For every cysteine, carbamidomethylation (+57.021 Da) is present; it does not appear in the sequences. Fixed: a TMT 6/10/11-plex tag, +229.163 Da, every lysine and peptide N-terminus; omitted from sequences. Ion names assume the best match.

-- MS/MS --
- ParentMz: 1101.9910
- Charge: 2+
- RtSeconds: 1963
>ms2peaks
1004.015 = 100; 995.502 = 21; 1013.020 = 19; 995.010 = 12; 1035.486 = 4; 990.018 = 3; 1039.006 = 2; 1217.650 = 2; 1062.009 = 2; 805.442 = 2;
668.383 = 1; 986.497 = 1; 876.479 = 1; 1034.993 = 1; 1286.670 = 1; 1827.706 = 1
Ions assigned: 668.383 (y3), 805.442 (y4), 876.479 (y5), 1217.650 (y8), 1827.706 (b13), 1286.670 (y9-H3PO4)
Proposed peptide: HGS(ph)NNS(ph)NINAHYEK
Confidence: 90%
PTMs: phosphorylation on S3 and phosphorylation on S6
Elemental formula: C81[13C]8H139N25[15N]2O34P2
Calculated mass: 2201.9662 Da
Share of listed intensity explained: 5%
Cleavages seen: 5 of 13
Source protein: Bromodomain protein 2, putative (PF3D7_1212900, Q8I5S4)
Species: Plasmodium falciparum
Neutral mass: 2201.967 Da

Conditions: Sample: Plasmodium falciparum 3D7. Sample details: strain: 3D7 DiCre PP7-HA:loxP; material: schizonts (saponin-lysed parasite pellet); medium: RPMI 1640 with Albumax II in human erythrocytes; extract: SMOAC phosphopeptide enrichment, basic reversed-phase fractionation; tmt channels: vehicle (DMSO) vs rapamycin-induced PP7 disruption, 5 each; fraction: fraction 4. Proteolysis: trypsin. Spectra were recorded on Orbitrap Eclipse using CID fragmentation.